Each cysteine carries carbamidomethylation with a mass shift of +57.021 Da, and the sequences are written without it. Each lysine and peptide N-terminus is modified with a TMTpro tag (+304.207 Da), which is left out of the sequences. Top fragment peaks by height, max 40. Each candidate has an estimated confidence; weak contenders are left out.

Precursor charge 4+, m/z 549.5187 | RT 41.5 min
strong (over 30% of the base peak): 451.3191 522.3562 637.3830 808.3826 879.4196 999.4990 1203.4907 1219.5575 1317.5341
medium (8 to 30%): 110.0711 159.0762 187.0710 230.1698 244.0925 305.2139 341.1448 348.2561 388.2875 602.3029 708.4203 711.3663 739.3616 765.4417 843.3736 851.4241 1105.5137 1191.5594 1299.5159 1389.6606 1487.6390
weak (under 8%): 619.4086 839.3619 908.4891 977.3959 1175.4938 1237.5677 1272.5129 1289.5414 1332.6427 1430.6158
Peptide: CHHS[Phospho]APENLGADAK (confident, 99%)
Elemental formula: C77[13C]14H146N23[15N]4O31PS | Precursor mass error: -1.4 ppm | Intensity explained: 84% | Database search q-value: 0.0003 | Taxon: Rattus norvegicus
Annotated peaks:
- 451.3191: y1
- 522.3562: y2
- 637.3830: y3
- 708.4203: y4
- 765.4417: y5
- 602.3029: b2
- 739.3616: b3
- 977.3959: b5
- 1203.4907: b7
- 1317.5341: b8
- 1430.6158: b9
- 1487.6390: b10
- 808.3826: b4-H3PO4
- 879.4196: b5-H3PO4
- 1105.5137: b7-H3PO4
- 1219.5575: b8-H3PO4
- 1299.5159: b8-H2O
- 1332.6427: b9-H3PO4
- 1389.6606: b10-H3PO4
- 711.3663: a3
- 1175.4938: a7
- 1289.5414: a8
- 159.0762: int(AD-CO)
- 187.0710: int(AD)
- 244.0925: int(EN)
- 341.1448: int(PEN)
- 110.0711: immonium H
- 305.2139: whole tag

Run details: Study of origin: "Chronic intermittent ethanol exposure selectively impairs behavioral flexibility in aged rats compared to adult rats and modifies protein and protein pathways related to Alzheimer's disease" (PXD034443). The sample was taken from Rattus norvegicus. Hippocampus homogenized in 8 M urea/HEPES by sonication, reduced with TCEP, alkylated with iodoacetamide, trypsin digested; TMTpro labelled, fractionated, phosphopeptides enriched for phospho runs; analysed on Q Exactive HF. Recorded for this sample: material: hippocampus; time: aged (70 weeks old at start); extract: phosphopeptide enrichment; tmt mix: ethanol gavage and water gavage rats; fraction: 5. Digested with trypsin. Acquired on Q Exactive HF.